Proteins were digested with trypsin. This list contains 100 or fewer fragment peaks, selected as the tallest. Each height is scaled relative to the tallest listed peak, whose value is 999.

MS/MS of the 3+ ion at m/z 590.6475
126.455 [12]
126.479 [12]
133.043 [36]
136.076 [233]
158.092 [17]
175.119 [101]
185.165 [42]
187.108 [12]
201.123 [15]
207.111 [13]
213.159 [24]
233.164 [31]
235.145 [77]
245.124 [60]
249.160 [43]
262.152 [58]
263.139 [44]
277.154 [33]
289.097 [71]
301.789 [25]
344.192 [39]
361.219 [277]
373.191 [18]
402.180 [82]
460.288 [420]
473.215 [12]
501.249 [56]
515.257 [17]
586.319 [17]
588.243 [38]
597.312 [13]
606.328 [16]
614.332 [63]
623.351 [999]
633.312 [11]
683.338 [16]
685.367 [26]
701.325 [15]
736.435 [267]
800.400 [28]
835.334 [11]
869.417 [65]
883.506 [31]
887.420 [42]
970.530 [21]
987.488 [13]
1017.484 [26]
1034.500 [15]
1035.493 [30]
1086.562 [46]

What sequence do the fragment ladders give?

The 3+ precursor ion, m/z 590.6475, has neutral mass 1768.921 Da.

y series, C-terminal residue first, counted from water plus a proton (19.018):
y1 175.119: +156.101 = R
y2 262.152: +87.033 = S
y3 361.219: +99.067 = V
y4 460.288: +99.069 = V
y5 623.351: +163.063 = Y
y6 736.435: +113.084 = L/I
y7 883.506: +147.071 = F
y8 970.530: +87.024 = S
From the last y ion to the whole peptide (MH+): 799.40 = residues left unassigned

The b ions, taken from the N-terminus, build up from a proton (1.007):
b2 213.159: +212.152 = possibly L/I + V (order not shown)
b3 373.191: +160.032 = C(+57.02)
b4 501.249: +128.058 = Q
b5 614.332: +113.083 = L/I
b6 685.367: +71.035 = A
b7 800.400: +115.033 = D
b8 887.420: +87.020 = S
b9 1034.500: +147.080 = F

Putting the steps together: [212.152 Da]C(cam)QLADSFLYVVSR. This is not a full sequence. Read L as L or I.

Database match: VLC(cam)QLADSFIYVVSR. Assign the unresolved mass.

Gap 212.152 -> VL (212.152)
Calculated mass 1768.918 Da; observed 1768.921 Da.

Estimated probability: 0.99
Annotation: 133.043: Imm-C(cam) | 136.076: Imm-Y | 158.092: y1-NH3 | 175.119: y1 | 185.165: a2 | 187.108: internal VS | 213.159: b2 | 235.145: internal YV-CO | 245.124: y2-NH3 | 249.160: internal IY-CO | 262.152: y2 | 263.139: internal YV | 277.154: internal IY | 289.097: internal C(cam)Q | 344.192: y3-NH3 | 361.219: y3 | 373.191: b3 | 402.180: internal LC(cam)Q | 460.288: y4 | 473.215: internal C(cam)QLA | 501.249: b4 | 597.312: b5-NH3 | 606.328: y5-NH3 | 614.332: b5 | 623.351: y5 | 685.367: b6 | 736.435: y6 | 800.400: b7 | 869.417: b8-H2O | 883.506: y7 | 887.420: b8 | 970.530: y8 | 1017.484: b9-NH3 | 1034.500: b9